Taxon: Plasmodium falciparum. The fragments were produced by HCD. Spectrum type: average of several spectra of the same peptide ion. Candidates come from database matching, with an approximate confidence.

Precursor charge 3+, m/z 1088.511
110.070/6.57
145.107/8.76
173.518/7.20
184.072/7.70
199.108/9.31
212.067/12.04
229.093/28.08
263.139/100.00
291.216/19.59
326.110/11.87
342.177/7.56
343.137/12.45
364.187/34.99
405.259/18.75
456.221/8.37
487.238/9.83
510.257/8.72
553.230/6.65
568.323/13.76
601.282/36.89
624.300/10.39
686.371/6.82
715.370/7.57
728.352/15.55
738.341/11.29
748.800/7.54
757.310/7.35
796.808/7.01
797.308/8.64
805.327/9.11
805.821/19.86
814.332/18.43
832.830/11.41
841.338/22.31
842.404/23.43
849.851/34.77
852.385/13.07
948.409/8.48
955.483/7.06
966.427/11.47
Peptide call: (itraq4)-NNNNINNNNINNNINNNNNINC(cam)YNK(itraq4)
Confidence: strong, 90%
PTMs: an iTRAQ 4-plex tag on the N-terminus, carbamidomethylation on C22 and an iTRAQ 4-plex tag on K25 | Explained intensity: 29% | Backbone bonds with an ion: 8 of 24
Peak assignments:
110.070/6.57 ?
145.107/8.76 tag ion
173.518/7.20 ?
184.072/7.70 ?
199.108/9.31 ?
212.067/12.04 ?
229.093/28.08 ?
263.139/100.00 ?
291.216/19.59 y1
326.110/11.87 ?
342.177/7.56 internal NNI
343.137/12.45 internal NNN
364.187/34.99 ?
405.259/18.75 y2
456.221/8.37 internal NNNI
487.238/9.83 b3
510.257/8.72 ?
553.230/6.65 ?
568.323/13.76 y3
601.282/36.89 b4
624.300/10.39 ?
686.371/6.82 ?
715.370/7.57 ?
728.352/15.55 y4
738.341/11.29 ?
748.800/7.54 ?
757.310/7.35 ?
796.808/7.01 ?
797.308/8.64 ?
805.327/9.11 ?
805.821/19.86 ?
814.332/18.43 ?
832.830/11.41 ?
841.338/22.31 ?
842.404/23.43 y5
849.851/34.77 ?
852.385/13.07 ?
948.409/8.48 ?
955.483/7.06 y6
966.427/11.47 ?